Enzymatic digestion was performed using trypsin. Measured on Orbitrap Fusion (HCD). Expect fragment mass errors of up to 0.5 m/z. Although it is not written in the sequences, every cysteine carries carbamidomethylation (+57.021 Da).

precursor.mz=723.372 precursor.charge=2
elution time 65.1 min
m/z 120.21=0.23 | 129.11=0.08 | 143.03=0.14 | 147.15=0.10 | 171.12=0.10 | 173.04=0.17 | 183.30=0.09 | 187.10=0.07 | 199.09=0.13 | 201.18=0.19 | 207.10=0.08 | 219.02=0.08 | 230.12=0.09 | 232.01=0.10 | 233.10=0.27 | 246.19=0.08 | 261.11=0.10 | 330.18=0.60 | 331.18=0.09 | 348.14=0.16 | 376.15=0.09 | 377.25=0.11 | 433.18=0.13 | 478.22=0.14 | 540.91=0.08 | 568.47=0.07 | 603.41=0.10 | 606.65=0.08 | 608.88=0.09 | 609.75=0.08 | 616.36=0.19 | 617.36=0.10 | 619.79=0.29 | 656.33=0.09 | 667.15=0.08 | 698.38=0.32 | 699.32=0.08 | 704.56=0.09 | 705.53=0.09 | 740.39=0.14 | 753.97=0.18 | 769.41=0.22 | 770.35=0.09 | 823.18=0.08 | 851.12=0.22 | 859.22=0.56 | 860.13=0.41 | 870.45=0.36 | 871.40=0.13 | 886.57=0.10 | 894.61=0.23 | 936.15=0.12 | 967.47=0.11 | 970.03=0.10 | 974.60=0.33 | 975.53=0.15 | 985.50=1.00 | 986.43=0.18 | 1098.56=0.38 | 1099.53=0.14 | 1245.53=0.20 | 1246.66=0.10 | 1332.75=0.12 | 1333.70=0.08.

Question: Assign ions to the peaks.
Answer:
120.21 immonium F
129.11 y1-H2O
147.15 y1
173.04 a2
201.18 b2
246.19 y2
330.18 b3-H2O
348.14 b3
377.25 y3
478.22 y4
540.91 y10-H2O++
698.38 y6
699.32 y6 isotope
769.41 y7
770.35 y7 isotope
870.45 y8
871.40 y8 isotope
967.47 y9-H2O
985.50 y9
986.43 y9 isotope
1098.56 y10
1099.53 y10 isotope
1245.53 y11
1246.66 y11 isotope
1332.75 y12
1333.70 y12 isotope

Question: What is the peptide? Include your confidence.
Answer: {"LSFIDTAGYTMVK": "near certain, 99%"}

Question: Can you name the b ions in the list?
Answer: b2 and b3.